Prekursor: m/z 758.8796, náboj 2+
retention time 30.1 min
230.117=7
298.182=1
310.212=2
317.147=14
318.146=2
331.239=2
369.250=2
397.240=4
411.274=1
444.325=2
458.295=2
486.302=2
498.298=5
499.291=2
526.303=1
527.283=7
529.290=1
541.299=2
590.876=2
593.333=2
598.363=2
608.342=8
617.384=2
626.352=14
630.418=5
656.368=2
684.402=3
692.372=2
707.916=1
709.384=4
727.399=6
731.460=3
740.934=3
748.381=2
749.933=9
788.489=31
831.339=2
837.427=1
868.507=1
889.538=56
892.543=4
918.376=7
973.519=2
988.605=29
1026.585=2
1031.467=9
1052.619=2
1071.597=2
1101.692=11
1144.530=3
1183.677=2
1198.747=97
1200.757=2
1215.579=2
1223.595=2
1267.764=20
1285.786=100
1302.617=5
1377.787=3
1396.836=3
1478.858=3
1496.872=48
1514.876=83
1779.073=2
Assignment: TLSALLSNM[Oxidation]MYEK
Assignment confidence: 0.50
Competing matches: TLSALLSNMM[Oxidation]YEK (0.35)
The fragments leave the site open.
Precursor neutral mass: 1515.745 Da
Peak annotations (top candidate):
486.30	b5
831.34	y6
918.38	y7
1031.47	y8
1144.53	y9
1215.58	y10
1223.60	b11-18
1302.62	y11
Probable second peptide in the scan: TQSPIVTGTSVIALK (2+), giving b2 230.12, b3 317.15, b5 527.28, b6 626.35, y6 630.42, b7 727.40, y8 788.49, y9 889.54, y10 988.61, y11 1101.69, y12 1198.75, y13 1285.79

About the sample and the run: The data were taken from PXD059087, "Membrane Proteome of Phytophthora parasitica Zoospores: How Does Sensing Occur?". Organism: Phytophthora nicotianae. Flagella and cell bodies separated, membrane proteins enriched (Mem-PER kit), SDS-PAGE gel bands trypsin-digested, C18 desalted; nanoElute C18 Aurora column, timsTOF Pro, positive DDA-PASEF, PEAKS label-free quantification. Sample details: material: zoospore flagella membrane fraction; time: zoospore stage; medium: V8 liquid medium, then 2% water agar for 7 days, zoospores released in water; extract: membrane-enriched (Mem-PER), SDS-PAGE gel band in-gel tryptic digest. Digestion: trypsin. Which instrument? timsTOF Pro.